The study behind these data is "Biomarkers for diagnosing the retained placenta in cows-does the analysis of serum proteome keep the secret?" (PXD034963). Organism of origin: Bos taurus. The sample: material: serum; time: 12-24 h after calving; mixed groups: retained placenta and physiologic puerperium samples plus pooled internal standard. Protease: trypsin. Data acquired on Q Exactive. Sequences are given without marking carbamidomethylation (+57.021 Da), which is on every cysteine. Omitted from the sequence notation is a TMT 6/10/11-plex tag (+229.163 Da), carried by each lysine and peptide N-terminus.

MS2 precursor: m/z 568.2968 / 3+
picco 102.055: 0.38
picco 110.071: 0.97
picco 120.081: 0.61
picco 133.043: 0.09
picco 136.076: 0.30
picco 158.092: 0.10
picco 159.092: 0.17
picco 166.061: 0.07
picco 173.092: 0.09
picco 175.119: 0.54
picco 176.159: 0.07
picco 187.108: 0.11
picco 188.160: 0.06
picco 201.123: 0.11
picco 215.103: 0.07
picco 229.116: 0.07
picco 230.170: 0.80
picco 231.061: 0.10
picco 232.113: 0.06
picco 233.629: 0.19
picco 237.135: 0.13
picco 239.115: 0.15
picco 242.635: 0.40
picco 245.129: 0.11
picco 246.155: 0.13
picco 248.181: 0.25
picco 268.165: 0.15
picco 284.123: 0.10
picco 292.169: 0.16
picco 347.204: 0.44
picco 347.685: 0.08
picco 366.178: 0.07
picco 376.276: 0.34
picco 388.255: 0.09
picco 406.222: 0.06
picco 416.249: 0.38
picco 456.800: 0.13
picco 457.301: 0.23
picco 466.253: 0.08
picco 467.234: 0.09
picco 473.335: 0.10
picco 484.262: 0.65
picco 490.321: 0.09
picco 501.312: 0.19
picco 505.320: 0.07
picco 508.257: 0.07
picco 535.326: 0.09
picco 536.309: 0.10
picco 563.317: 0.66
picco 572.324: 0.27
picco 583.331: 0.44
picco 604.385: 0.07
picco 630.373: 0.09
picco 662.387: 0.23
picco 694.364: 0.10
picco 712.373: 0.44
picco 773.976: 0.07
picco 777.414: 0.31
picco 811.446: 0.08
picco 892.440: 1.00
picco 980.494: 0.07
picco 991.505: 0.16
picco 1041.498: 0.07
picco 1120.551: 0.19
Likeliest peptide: WFVDDVEVHTAR
Conf.: 0.99
Modified residues: only the fixed ones
Calculated monoisotopic mass: 1701.8678 Da
Error: +0.5 ppm
Explained intensity: 78%
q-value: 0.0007
Precursor neutral mass: 1701.869 Da
Termini: one end was not made by the enzyme
Residues whose order the peaks leave open: none
Assigned peaks:
picco 102.055: 0.38 imm E
picco 110.071: 0.97 imm H
picco 120.081: 0.61 imm F
picco 133.043: 0.09 unassigned
picco 136.076: 0.30 unassigned
picco 158.092: 0.10 y1-NH3
picco 159.092: 0.17 imm W
picco 166.061: 0.07 unassigned
picco 173.092: 0.09 TA internal
picco 175.119: 0.54 y1
picco 176.159: 0.07 unassigned
picco 187.108: 0.11 VD-CO internal
picco 188.160: 0.06 unassigned
picco 201.123: 0.11 VE-CO internal
picco 215.103: 0.07 VD internal
picco 229.116: 0.07 VE internal
picco 230.170: 0.80 tag ion
picco 231.061: 0.10 DD internal
picco 232.113: 0.06 unassigned
picco 233.629: 0.19 y4-H2O++
picco 237.135: 0.13 VH internal
picco 239.115: 0.15 HT internal
picco 242.635: 0.40 y4++
picco 245.129: 0.11 unassigned
picco 246.155: 0.13 y2
picco 248.181: 0.25 unassigned
picco 268.165: 0.15 unassigned
picco 284.123: 0.10 unassigned
picco 292.169: 0.16 y5++
picco 347.204: 0.44 y3
picco 347.685: 0.08 y6-H2O++
picco 366.178: 0.07 EVH internal
picco 376.276: 0.34 unassigned
picco 388.255: 0.09 a1
picco 406.222: 0.06 y7++
picco 416.249: 0.38 b1
picco 456.800: 0.13 unassigned
picco 457.301: 0.23 unassigned
picco 466.253: 0.08 y4-H2O
picco 467.234: 0.09 y4-NH3
picco 473.335: 0.10 unassigned
picco 484.262: 0.65 y4
picco 490.321: 0.09 unassigned
picco 501.312: 0.19 unassigned
picco 505.320: 0.07 unassigned
picco 508.257: 0.07 unassigned
picco 535.326: 0.09 a2
picco 536.309: 0.10 unassigned
picco 563.317: 0.66 b2
picco 572.324: 0.27 unassigned
picco 583.331: 0.44 y5
picco 604.385: 0.07 unassigned
picco 630.373: 0.09 unassigned
picco 662.387: 0.23 b3
picco 694.364: 0.10 y6-H2O
picco 712.373: 0.44 y6
picco 773.976: 0.07 unassigned
picco 777.414: 0.31 b4
picco 811.446: 0.08 y7
picco 892.440: 1.00 b5
picco 980.494: 0.07 unassigned
picco 991.505: 0.16 b6
picco 1041.498: 0.07 y9
picco 1120.551: 0.19 b7